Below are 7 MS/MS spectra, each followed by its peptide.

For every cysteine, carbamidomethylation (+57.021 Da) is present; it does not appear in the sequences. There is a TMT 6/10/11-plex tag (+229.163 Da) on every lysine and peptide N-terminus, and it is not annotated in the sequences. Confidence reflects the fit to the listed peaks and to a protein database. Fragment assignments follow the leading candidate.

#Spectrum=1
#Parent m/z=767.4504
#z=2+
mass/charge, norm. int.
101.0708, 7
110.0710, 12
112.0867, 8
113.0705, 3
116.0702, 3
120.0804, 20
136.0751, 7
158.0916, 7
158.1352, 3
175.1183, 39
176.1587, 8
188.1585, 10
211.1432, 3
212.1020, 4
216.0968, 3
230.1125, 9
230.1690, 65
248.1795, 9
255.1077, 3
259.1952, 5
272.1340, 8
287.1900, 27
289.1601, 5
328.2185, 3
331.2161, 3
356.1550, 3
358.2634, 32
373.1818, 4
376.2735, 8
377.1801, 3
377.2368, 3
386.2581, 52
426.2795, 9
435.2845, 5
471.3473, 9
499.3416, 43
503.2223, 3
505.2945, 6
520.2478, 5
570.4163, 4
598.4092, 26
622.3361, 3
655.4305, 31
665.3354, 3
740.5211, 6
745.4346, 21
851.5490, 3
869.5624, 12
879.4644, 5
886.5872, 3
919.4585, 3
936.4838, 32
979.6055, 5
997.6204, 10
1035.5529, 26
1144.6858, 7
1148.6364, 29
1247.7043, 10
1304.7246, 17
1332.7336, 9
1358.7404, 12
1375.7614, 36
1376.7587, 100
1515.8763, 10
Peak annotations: 175.1183 y1+ +R, 289.1601 y2+ +N, 665.3354 y5+ +QFT, 879.4644 y7+ +LT, 936.4838 y8+ +G, 1035.5529 y9+ +V, 1148.6364 y10+ +I, 1247.7043 y11+ +V, 287.1900 b1+ +G, 386.2581 b2+ +V, 499.3416 b3+ +I, 598.4092 b4+ +V, 655.4305 b5+ +G, 869.5624 b7+ +LT, 997.6204 b8+ +Q, 1144.6858 b9+ +F, 158.0916 y1-NH3+, 272.1340 y2-NH3+, 373.1818 y3-NH3+, 520.2478 y4-NH3+, 919.4585 y8-NH3+, 851.5490 b7-H2O+, 979.6055 b8-H2O+, 259.1952 a1+, 358.2634 a2+, 471.3473 a3+, 570.4163 a4+, 212.1020 internal-TQ-H2O, 216.0968 internal-TN, 230.1125 internal-TQ, 377.1801 internal-TQF, 101.0708 imm(Q), 112.0867 imm(R-NH3), 120.0804 imm(F), 230.1690 tag ion
Proposed peptides: {"GVIVGLTQFTNR": "99%"}
Taxon: Nematostella vectensis

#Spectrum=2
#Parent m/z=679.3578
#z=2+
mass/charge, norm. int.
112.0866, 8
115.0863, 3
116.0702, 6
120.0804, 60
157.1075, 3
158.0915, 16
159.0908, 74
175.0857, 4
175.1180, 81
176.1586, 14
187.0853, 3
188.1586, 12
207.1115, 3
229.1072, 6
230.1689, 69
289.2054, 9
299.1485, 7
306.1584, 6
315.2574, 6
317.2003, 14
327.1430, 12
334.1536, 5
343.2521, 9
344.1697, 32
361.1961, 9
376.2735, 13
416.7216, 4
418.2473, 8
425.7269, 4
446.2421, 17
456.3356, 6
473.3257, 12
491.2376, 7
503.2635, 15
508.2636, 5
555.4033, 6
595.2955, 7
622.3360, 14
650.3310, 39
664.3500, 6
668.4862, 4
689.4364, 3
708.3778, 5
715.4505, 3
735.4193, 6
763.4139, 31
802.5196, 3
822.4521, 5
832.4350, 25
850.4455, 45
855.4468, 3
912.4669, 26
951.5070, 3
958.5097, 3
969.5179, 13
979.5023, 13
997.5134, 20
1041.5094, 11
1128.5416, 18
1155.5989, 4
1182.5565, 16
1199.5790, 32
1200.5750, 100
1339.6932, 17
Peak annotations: 175.1180 y1+ +R, 361.1961 y2+ +W, 508.2636 y3+ +F, 595.2955 y4+ +S, 708.3778 y5+ +L, 855.4468 y6+ +F, 912.4669 y7+ +G, 1041.5094 y8+ +E, 317.2003 b1+ +S, 446.2421 b2+ +E, 503.2635 b3+ +G, 650.3310 b4+ +F, 763.4139 b5+ +L, 850.4455 b6+ +S, 997.5134 b7+ +F, 157.1075 y1-H2O+, 158.0915 y1-NH3+, 344.1697 y2-NH3+, 491.2376 y3-NH3+, 832.4350 b6-H2O+, 979.5023 b7-H2O+, 289.2054 a1+, 418.2473 a2+, 622.3360 a4+, 735.4193 a5+, 822.4521 a6+, 969.5179 a7+, 306.1584 internal-FW-CO, 334.1536 internal-FW, 112.0866 imm(R-NH3), 120.0804 imm(F), 159.0908 imm(W), 230.1689 tag ion
Proposed peptides: {"SEGFLSFWR": "99%"}
Taxon: Nematostella vectensis

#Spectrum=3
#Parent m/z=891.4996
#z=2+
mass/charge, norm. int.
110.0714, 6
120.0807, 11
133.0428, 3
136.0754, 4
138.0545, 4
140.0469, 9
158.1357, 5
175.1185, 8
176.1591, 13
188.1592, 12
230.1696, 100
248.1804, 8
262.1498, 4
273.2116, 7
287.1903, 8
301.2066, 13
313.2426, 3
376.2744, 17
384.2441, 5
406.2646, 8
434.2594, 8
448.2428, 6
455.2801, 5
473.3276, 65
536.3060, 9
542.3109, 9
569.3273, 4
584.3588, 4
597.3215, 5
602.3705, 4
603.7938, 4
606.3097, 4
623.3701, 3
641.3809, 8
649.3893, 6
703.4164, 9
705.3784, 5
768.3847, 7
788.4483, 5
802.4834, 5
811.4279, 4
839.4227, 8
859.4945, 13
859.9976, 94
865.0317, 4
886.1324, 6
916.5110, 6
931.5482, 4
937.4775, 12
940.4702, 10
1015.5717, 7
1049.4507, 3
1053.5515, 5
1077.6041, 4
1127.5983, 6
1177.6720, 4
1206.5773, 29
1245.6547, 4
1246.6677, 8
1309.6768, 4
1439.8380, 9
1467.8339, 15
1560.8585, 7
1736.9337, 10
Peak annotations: 376.2744 y1+ +K, 473.3276 y2+ +P, 602.3705 y3+ +E, 703.4164 y4+ +T, 802.4834 y5+ +V, 1077.6041 y7+ +FQ, 301.2066 b1+ +A, 448.2428 b2+ +M(+15.99), 606.3097 b4+ +AS, 705.3784 b5+ +V, 584.3588 y3-H2O+, 384.2441 b2-CH4SO+, 455.2801 b3-CH4SO+, 542.3109 b4-CH4SO+, 641.3809 b5-CH4SO+, 788.4483 b6-CH4SO+, 916.5110 b7-CH4SO+, 1015.5717 b8-CH4SO+, 273.2116 a1+, 859.4945 prec-CH4SO++, 120.0807 imm(F), 230.1696 tag ion
Proposed peptides: {"AM(+15.99)ASVFQVTEPK": "99%"}
Taxon: Nematostella vectensis

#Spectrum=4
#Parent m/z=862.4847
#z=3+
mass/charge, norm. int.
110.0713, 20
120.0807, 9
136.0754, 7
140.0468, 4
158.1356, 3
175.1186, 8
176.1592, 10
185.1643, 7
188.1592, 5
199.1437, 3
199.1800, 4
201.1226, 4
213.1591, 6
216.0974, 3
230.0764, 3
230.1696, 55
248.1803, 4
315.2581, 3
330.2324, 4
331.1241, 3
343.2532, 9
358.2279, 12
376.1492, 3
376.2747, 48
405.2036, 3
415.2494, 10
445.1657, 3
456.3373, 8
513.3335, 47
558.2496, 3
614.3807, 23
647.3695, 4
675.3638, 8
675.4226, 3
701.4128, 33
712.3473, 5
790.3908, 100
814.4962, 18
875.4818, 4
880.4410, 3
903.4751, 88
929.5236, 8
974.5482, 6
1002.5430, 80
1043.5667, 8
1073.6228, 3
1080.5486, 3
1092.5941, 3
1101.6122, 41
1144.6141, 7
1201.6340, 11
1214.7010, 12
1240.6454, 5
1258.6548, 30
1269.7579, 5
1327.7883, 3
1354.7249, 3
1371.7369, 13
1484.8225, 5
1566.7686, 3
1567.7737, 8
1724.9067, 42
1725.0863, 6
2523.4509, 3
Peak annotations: 376.2747 y1+ +K, 513.3335 y2+ +H, 614.3807 y3+ +T, 701.4128 y4+ +S, 814.4962 y5+ +L, 929.5236 y6+ +D, 1043.5667 y7+ +N, 1144.6141 y8+ +T, 1201.6340 y9+ +G, 1258.6548 y10+ +G, 1371.7369 y11+ +L, 1484.8225 y12+ +I, 358.2279 b1+ +Q, 415.2494 b2+ +G, 675.3638 b4+ +PY, 790.3908 b5+ +D, 903.4751 b6+ +L, 1002.5430 b7+ +V, 1101.6122 b8+ +V, 1214.7010 b9+ +I, 1327.7883 b10+ +L, 1240.6454 y10-H2O+, 1354.7249 y11-NH3+, 330.2324 a1+, 647.3695 a4+, 875.4818 a6+, 974.5482 a7+, 1073.6228 a8+, 185.1643 internal-LV-CO, 199.1437 internal-VV, 201.1226 internal-LS, 213.1591 internal-LV, 216.0974 internal-TN, 230.0764 internal-ND, 331.1241 internal-TND, 376.1492 internal-PYD, 110.0713 imm(H), 136.0754 imm(Y), 230.1696 tag ion
Proposed peptides: {"QGPYDLVVILGGTNDLSTHK": "99%"}
Taxon: Nematostella vectensis

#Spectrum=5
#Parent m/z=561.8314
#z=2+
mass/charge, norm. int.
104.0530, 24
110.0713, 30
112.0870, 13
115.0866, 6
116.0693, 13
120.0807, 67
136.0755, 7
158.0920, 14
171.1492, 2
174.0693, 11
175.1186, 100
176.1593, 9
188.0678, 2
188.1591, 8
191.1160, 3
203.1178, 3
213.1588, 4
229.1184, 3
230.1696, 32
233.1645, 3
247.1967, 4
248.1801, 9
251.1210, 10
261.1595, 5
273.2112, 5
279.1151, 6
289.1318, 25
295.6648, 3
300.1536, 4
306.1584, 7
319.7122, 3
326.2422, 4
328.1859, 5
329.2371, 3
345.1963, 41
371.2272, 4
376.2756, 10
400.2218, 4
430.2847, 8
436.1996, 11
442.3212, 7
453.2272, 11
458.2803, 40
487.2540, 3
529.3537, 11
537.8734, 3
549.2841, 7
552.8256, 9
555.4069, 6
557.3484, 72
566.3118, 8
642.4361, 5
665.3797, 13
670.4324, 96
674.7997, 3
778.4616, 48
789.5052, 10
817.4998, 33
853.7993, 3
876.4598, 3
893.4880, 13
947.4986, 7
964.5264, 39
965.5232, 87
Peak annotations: 175.1186 y1+ +R, 306.1584 y2+ +M, 453.2272 y3+ +F, 566.3118 y4+ +L, 665.3797 y5+ +V, 778.4616 y6+ +L, 345.1963 b1+ +D, 458.2803 b2+ +L, 557.3484 b3+ +V, 670.4324 b4+ +L, 817.4998 b5+ +F, 158.0920 y1-NH3+, 289.1318 y2-NH3+, 436.1996 y3-NH3+, 549.2841 y4-NH3+, 430.2847 a2+, 529.3537 a3+, 642.4361 a4+, 789.5052 a5+, 552.8256 prec-H2O++, 213.1588 internal-LV, 233.1645 internal-LF-CO, 251.1210 internal-FM-CO, 261.1595 internal-LF, 279.1151 internal-FM, 326.2422 internal-LVL, 104.0530 imm(M), 112.0870 imm(R-NH3), 120.0807 imm(F), 230.1696 tag ion
Proposed peptides: {"DLVLFMR": "99%"}
Taxon: Nematostella vectensis

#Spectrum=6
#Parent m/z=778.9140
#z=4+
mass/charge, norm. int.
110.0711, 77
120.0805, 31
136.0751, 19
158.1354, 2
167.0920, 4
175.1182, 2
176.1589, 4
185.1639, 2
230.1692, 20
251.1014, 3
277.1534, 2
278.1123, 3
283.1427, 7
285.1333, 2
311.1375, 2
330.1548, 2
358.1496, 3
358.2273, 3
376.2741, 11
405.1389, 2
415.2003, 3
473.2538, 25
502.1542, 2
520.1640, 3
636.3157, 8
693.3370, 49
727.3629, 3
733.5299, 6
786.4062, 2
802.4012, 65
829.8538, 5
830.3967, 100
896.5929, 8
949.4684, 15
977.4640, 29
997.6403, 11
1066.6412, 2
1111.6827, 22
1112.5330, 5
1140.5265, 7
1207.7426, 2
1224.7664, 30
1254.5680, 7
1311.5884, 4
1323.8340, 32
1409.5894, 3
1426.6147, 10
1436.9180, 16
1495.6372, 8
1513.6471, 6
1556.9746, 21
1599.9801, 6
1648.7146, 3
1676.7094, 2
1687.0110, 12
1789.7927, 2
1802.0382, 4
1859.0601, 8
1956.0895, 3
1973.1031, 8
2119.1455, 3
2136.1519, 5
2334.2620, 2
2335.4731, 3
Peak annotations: 376.2741 y1+ +K, 733.5299 y2+ +K, 896.5929 y3+ +Y, 997.6403 y4+ +T, 1111.6827 y5+ +N, 1224.7664 y6+ +L, 1323.8340 y7+ +V, 1436.9180 y8+ +I, 1599.9801 y9+ +Y, 1687.0110 y10+ +S, 1802.0382 y11+ +D, 1859.0601 y12+ +G, 1973.1031 y13+ +N, 2136.1519 y14+ +Y, 358.2273 b1+ +Q, 473.2538 b2+ +D, 636.3157 b3+ +Y, 693.3370 b4+ +G, 830.3967 b5+ +H, 977.4640 b6+ +F, 1140.5265 b7+ +Y, 1254.5680 b8+ +N, 1311.5884 b9+ +G, 1426.6147 b10+ +D, 1513.6471 b11+ +S, 1676.7094 b12+ +Y, 1789.7927 b13+ +I, 1207.7426 y6-NH3+, 1956.0895 y13-NH3+, 2119.1455 y14-NH3+, 1409.5894 b10-NH3+, 1495.6372 b11-H2O+, 829.8538 b12-H2O++, 802.4012 a5+, 949.4684 a6+, 1112.5330 a7+, 1648.7146 a12+, 251.1014 internal-SY, 277.1534 internal-YI, 278.1123 internal-YN, 283.1427 internal-FY-CO, 285.1333 internal-HF, 311.1375 internal-FY, 358.1496 internal-YGH, 110.0711 imm(H), 120.0805 imm(F), 136.0751 imm(Y), 230.1692 tag ion
Proposed peptides: {"QDYGHFYNGDSYIVLNTYKK": "99%"}
Taxon: Nematostella vectensis

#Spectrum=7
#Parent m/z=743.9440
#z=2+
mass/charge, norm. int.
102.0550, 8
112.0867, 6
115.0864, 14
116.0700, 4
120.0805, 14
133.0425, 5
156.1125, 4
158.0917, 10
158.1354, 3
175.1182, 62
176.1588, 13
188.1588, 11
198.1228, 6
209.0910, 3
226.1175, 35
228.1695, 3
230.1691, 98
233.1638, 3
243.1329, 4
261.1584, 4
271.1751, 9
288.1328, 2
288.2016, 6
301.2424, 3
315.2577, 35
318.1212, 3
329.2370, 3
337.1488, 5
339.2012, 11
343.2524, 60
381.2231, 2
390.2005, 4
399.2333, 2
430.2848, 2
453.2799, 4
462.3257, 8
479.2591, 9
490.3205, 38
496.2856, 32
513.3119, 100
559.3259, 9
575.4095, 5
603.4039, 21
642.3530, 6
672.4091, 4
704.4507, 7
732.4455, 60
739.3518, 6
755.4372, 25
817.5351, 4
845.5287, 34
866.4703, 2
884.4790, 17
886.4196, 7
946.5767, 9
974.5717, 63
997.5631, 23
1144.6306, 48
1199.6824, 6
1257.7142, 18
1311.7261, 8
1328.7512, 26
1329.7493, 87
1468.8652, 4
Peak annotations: 175.1182 y1+ +R, 288.2016 y2+ +L, 513.3119 y4+ +PQ, 642.3530 y5+ +E, 755.4372 y6+ +L, 884.4790 y7+ +E, 997.5631 y8+ +L, 1144.6306 y9+ +F, 343.2524 b1+ +L, 490.3205 b2+ +F, 603.4039 b3+ +L, 732.4455 b4+ +E, 845.5287 b5+ +L, 974.5717 b6+ +E, 1199.6824 b8+ +PQ, 158.0917 y1-NH3+, 271.1751 y2-NH3+, 399.2333 y3-NH3+, 496.2856 y4-NH3+, 866.4703 y7-H2O+, 315.2577 a1+, 462.3257 a2+, 575.4095 a3+, 704.4507 a4+, 817.5351 a5+, 946.5767 a6+, 198.1228 internal-PQ-CO, 226.1175 internal-PQ, 233.1638 internal-FL-CO, 243.1329 internal-LE, 261.1584 internal-FL, 339.2012 internal-PQL, 390.2005 internal-FLE, 102.0550 imm(E), 112.0867 imm(R-NH3), 120.0805 imm(F), 230.1691 tag ion
Proposed peptides: {"LFLELEPQLR": "99%"}
Taxon: Nematostella vectensis

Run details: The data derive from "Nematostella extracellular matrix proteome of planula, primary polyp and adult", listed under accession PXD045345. The origin of the sample is Nematostella vectensis. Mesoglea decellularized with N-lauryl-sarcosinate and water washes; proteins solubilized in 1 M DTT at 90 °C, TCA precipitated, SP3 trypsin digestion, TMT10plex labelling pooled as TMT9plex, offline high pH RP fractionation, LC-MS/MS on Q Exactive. Enzyme: trypsin. Instrument | Q Exactive.